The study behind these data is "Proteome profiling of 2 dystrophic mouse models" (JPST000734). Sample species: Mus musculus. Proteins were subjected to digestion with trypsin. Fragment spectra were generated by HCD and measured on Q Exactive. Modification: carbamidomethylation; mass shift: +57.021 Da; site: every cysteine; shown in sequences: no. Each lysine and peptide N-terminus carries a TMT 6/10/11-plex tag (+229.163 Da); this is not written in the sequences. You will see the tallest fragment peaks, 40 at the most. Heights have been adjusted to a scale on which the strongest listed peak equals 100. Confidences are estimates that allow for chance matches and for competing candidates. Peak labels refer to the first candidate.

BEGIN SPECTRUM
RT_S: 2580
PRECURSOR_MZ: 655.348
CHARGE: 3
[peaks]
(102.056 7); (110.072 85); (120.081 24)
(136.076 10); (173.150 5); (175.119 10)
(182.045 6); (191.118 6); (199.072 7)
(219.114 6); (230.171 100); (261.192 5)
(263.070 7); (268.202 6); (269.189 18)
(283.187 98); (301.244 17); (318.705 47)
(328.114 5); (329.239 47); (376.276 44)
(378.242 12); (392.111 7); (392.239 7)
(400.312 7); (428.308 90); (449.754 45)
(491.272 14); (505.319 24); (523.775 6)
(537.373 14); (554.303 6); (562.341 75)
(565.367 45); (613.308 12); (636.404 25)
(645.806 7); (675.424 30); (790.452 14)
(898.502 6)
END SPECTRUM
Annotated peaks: none
Sequences that fit: none found
Precursor neutral mass: 1963.022 Da